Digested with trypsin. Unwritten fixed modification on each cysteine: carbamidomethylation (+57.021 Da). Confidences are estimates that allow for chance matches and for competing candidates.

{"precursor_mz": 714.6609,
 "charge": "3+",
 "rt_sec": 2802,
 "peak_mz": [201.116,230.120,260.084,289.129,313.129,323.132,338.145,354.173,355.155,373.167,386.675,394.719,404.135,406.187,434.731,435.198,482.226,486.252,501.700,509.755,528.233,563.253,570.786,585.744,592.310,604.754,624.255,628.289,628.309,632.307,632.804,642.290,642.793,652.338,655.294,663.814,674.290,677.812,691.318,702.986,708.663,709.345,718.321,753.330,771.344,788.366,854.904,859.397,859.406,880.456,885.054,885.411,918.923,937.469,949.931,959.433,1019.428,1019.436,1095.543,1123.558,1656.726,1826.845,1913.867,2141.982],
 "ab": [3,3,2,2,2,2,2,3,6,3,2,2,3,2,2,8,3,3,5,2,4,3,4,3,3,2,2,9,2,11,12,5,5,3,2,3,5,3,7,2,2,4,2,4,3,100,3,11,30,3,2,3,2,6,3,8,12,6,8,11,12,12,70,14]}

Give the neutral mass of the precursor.
Using (m/z − 1.00728) × 3, the mass is 2140.961 Da.

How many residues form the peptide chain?
Residue count: 20.

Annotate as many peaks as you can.
- PQQ internal, 354.173
- b4-H2O, 355.155
- b4, 373.167
- GWC internal, 404.135
- y4, 435.198
- b5, 486.252
- y5, 563.253
- b12++, 642.290
- b12++ isotope, 642.793
- y6-NH3, 674.290
- b13++, 677.812
- y6, 691.318
- p-H2O+++, 708.663
- y7-NH3, 771.344
- y7, 788.366
- y8, 859.406
- b9, 880.456
- y16++, 885.411
- b10, 937.469
- y9, 1019.436
- b11, 1123.558
- y15, 1656.726
- y17, 1826.845
- y18, 1913.867
- p, 2141.982

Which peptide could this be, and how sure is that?
1) DISGLTHGVGWCAPQQGACK | 0.99

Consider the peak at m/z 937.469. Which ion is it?
m/z 937.469 is b10: the first 10 residues (DISGLTHGVG), charge 1+.

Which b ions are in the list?
b4, b5, b9, b10, b11, b12 and b13.